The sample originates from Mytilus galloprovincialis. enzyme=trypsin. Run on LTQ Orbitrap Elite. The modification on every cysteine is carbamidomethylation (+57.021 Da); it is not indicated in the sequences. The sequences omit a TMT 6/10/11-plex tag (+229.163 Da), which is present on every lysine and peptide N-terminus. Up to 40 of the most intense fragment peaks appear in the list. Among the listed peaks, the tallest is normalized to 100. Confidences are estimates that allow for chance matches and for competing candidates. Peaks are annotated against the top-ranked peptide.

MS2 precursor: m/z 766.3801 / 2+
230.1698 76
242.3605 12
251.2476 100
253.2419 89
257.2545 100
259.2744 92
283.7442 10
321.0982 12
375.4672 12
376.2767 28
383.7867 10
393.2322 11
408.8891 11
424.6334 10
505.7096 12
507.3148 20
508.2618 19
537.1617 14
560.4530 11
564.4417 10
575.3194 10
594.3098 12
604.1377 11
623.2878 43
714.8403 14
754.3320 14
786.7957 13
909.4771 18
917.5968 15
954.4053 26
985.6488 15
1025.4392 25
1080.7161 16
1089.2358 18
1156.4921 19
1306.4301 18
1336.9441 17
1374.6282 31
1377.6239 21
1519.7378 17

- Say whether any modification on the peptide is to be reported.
  No modification to report.

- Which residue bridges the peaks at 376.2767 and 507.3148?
  Delta = 131.0381; match: methionine (M) (residue mass 131.0405).

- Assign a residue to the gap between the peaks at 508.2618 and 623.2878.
  That is a gap of 115.0260, so it matches aspartate (D) (residue mass 115.0269).

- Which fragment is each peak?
  * 376.28 = y1+ +K
* 507.31 = y2+ +M
* 909.48 = y6+
* 393.23 = b1+ +Y
* 508.26 = b2+ +D
* 623.29 = b3+ +D
* 754.33 = b4+ +M
* 954.41 = b6+ +AE
* 1025.44 = b7+ +A
* 1156.49 = b8+ +M
* 230.17 = whole tag

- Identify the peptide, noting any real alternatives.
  {"YDDMAEAMK": "almost certain"}

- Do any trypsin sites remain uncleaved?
  It has none.

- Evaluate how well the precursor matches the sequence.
  m/z (calc) = 766.3805; error = -0.5 ppm.

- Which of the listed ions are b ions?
  b1, b2, b3, b4, b6, b7 and b8.

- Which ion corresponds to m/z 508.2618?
  That peak, m/z 508.2618, is b2+: the first 2 residues (YD), charge 1+.